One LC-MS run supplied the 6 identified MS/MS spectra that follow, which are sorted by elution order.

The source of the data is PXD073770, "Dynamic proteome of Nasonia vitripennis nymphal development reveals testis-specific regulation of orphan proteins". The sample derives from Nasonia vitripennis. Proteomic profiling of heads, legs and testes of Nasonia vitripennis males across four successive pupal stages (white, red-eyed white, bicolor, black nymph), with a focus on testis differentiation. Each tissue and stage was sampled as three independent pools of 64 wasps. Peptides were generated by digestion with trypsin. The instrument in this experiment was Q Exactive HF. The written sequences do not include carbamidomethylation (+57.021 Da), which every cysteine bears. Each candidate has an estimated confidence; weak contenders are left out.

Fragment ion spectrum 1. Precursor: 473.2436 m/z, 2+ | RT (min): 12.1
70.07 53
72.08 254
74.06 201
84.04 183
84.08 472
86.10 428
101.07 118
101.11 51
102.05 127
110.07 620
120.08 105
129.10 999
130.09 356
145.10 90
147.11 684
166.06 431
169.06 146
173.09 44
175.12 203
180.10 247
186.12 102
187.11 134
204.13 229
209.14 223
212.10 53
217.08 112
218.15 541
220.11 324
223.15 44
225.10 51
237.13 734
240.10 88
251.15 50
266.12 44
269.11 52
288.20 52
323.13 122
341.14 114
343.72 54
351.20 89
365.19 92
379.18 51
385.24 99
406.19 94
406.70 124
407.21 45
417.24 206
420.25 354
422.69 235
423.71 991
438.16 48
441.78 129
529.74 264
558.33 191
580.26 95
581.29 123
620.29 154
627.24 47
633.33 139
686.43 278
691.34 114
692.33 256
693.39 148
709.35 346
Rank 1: VHQETFGK
Certainty: high
Modified residues: none
Peak assignments: 147.11 [y1]; 204.13 [y2]; 351.20 [y3]; 581.29 [y5]; 709.35 [y6]; 423.71 [y7²⁺]; 237.13 [b2]; 365.19 [b3]; 129.10 [y1-H2O]; 130.09 [y1-NH3]; 186.12 [y2-H2O]; 187.11 [y2-NH3]; 691.34 [y6-H2O]; 692.33 [y6-NH3]; 209.14 [a2]; 72.08 [imm V]; 74.06 [imm T]; 84.04 [imm E-H2O]; 84.08 [imm K-NH3]; 101.07 [imm Q]; 101.11 [imm K]; 102.05 [imm E]; 110.07 [imm H]; 120.08 [imm F]

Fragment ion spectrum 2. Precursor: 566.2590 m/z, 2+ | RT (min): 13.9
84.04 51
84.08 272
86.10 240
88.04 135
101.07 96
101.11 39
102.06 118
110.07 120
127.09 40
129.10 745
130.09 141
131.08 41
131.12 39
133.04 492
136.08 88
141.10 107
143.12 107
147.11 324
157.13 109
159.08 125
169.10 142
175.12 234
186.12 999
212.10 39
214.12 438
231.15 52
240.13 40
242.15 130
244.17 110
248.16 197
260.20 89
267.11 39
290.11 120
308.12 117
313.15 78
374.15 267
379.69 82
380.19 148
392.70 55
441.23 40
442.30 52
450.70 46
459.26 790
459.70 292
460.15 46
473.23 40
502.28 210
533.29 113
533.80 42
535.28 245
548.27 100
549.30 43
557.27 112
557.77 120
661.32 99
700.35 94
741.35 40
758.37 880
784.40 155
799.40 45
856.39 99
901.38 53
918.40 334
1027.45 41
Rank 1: NVCPSDPNTK
Certainty: high
Modified residues: only the fixed ones
Peak assignments: 147.11 [y1]; 248.16 [y2]; 459.26 [y4]; 661.32 [y6]; 758.37 [y7]; 379.69 [y7²⁺]; 918.40 [y8]; 459.70 [y8²⁺]; 214.12 [b2]; 374.15 [b3]; 129.10 [y1-H2O]; 130.09 [y1-NH3]; 901.38 [y8-NH3]; 450.70 [y8-H2O²⁺]; 186.12 [a2]; 212.10 [int(PN)]; 313.15 [int(PNT)]; 460.15 [int(CPSD)]; 84.08 [imm K-NH3]; 88.04 [imm D]; 101.11 [imm K]; 133.04 [imm C(cam)]

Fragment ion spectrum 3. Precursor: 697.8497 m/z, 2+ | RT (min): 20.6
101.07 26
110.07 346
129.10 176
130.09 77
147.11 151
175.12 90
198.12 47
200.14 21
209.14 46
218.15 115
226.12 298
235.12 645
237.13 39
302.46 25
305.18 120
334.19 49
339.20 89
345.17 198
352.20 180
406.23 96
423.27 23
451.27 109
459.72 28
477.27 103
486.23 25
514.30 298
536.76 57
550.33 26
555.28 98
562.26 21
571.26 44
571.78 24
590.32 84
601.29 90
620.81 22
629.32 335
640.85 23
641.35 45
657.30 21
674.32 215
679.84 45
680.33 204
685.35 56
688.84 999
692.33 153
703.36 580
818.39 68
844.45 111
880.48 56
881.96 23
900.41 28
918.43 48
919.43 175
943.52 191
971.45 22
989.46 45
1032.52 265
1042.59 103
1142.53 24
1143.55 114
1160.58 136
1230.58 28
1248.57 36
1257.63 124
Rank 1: HPQITDPEATSAK
Certainty: high
Modified residues: none
Peak assignments: 147.11 [y1]; 218.15 [y2]; 305.18 [y3]; 406.23 [y4]; 477.27 [y5]; 703.36 [y7]; 818.39 [y8]; 919.43 [y9]; 1032.52 [y10]; 1160.58 [y11]; 1257.63 [y12]; 629.32 [y12²⁺]; 235.12 [b2]; 692.33 [b6]; 918.43 [b8]; 459.72 [b8²⁺]; 989.46 [b9]; 129.10 [y1-H2O]; 130.09 [y1-NH3]; 200.14 [y2-H2O]; 685.35 [y7-H2O]; 1143.55 [y11-NH3]; 620.81 [y12-NH3²⁺]; 345.17 [b3-H2O]; 674.32 [b6-H2O]; 900.41 [b8-H2O]; 971.45 [b9-H2O]; 486.23 [b9-H2O²⁺]; 536.76 [b10-H2O²⁺]; 1230.58 [b12-H2O]; 688.84 [precursor-H2O²⁺]; 198.12 [int(PQ-CO)]; 226.12 [int(PQ)]; 339.20 [int(PQI)]; 555.28 [int(PQITD)]; 101.07 [imm Q]; 110.07 [imm H]

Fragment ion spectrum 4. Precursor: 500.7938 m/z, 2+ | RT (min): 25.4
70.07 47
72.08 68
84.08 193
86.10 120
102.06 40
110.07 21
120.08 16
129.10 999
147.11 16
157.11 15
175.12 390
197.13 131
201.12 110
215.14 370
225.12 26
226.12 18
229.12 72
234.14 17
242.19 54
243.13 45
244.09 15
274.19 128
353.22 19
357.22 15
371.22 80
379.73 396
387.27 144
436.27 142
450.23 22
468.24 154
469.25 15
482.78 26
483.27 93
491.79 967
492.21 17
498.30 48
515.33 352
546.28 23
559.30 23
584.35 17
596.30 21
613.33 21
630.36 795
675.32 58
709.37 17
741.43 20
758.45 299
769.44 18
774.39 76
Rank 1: ELKDQLVR
Certainty: high
Modified residues: none
Peak assignments: 175.12 [y1]; 274.19 [y2]; 387.27 [y3]; 515.33 [y4]; 630.36 [y5]; 758.45 [y6]; 379.73 [y6²⁺]; 436.27 [y7²⁺]; 243.13 [b2]; 157.11 [y1-H2O]; 498.30 [y4-NH3]; 613.33 [y5-NH3]; 371.22 [y6-NH3²⁺]; 225.12 [b2-H2O]; 353.22 [b3-H2O]; 468.24 [b4-H2O]; 596.30 [b5-H2O]; 102.06 [a1]; 215.14 [a2]; 491.79 [precursor-H2O²⁺]; 242.19 [int(LK)]; 244.09 [int(DQ)]; 72.08 [imm V]; 84.08 [imm K-NH3]; 86.10 [imm L/I]

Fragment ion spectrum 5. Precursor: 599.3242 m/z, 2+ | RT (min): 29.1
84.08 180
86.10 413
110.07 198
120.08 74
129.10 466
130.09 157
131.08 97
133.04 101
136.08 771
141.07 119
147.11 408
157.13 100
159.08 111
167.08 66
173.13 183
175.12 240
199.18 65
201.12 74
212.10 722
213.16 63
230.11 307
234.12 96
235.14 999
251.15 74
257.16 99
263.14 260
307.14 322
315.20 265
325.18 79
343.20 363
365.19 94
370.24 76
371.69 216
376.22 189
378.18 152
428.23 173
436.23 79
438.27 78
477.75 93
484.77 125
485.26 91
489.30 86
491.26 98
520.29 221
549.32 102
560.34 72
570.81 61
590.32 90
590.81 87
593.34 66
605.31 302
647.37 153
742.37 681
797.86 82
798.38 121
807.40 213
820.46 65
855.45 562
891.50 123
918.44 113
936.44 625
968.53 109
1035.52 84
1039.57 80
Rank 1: GTAIIHNLACK
Certainty: high
Modified residues: only the fixed ones
Peak assignments: 147.11 [y1]; 307.14 [y2]; 378.18 [y3]; 491.26 [y4]; 605.31 [y5]; 742.37 [y6]; 371.69 [y6²⁺]; 855.45 [y7]; 428.23 [y7²⁺]; 968.53 [y8]; 484.77 [y8²⁺]; 1039.57 [y9]; 520.29 [y9²⁺]; 570.81 [y10²⁺]; 159.08 [b2]; 230.11 [b3]; 343.20 [b4]; 593.34 [b6]; 820.46 [b8]; 891.50 [b9]; 129.10 [y1-H2O]; 130.09 [y1-NH3]; 141.07 [b2-H2O]; 212.10 [b3-H2O]; 325.18 [b4-H2O]; 438.27 [b5-H2O]; 131.08 [a2]; 315.20 [a4]; 590.32 [precursor-H2O²⁺]; 590.81 [precursor-NH3²⁺]; 251.15 [int(IH)]; 365.19 [int(IHN)]; 436.23 [int(HNLA)]; 84.08 [imm K-NH3]; 86.10 [imm L/I]; 110.07 [imm H]; 133.04 [imm C(cam)]
Probably mixed in: YVECSALTQK (2+, m/z 599.79): 263.14 [b2]; 376.22 [y3]; 489.30 [y4]; 560.34 [y5]; 647.37 [y6]; 807.40 [y7]; 936.44 [y8]; 1035.52 [y9]

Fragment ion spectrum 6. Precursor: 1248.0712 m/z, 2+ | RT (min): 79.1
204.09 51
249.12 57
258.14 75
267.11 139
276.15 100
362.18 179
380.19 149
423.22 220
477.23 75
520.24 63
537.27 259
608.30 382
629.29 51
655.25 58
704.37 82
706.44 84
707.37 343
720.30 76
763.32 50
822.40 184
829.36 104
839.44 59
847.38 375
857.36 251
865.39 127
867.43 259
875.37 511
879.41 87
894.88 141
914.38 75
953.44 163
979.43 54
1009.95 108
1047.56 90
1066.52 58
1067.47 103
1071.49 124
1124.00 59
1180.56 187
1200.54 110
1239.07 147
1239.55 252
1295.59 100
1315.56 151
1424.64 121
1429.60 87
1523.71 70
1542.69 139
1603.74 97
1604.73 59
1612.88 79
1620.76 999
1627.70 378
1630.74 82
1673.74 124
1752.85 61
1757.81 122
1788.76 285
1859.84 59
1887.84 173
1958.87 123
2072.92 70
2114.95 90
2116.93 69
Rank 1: FTIDCTHPVEDNIMDVANFEK
Certainty: fairly high
Modified residues: only the fixed ones
Peak assignments: 276.15 [y2]; 423.22 [y3]; 537.27 [y4]; 608.30 [y5]; 707.37 [y6]; 822.40 [y7]; 953.44 [y8]; 1066.52 [y9]; 1180.56 [y10]; 1295.59 [y11]; 1424.64 [y12]; 1523.71 [y13]; 1620.76 [y14]; 1757.81 [y15]; 879.41 [y15²⁺]; 1009.95 [y17²⁺]; 1067.47 [y18²⁺]; 1124.00 [y19²⁺]; 249.12 [b2]; 477.23 [b4]; 875.37 [b7]; 1071.49 [b9]; 1200.54 [b10]; 1315.56 [b11]; 1429.60 [b12]; 1542.69 [b13]; 1673.74 [b14]; 1788.76 [b15]; 894.88 [b15²⁺]; 1887.84 [b16]; 1958.87 [b17]; 2072.92 [b18]; 258.14 [y2-H2O]; 520.24 [y4-NH3]; 1603.74 [y14-NH3]; 720.30 [b6-H2O]; 857.36 [b7-H2O]; 847.38 [a7]; 1859.84 [a16]; 1239.07 [precursor-H2O²⁺]; 1239.55 [precursor-NH3²⁺]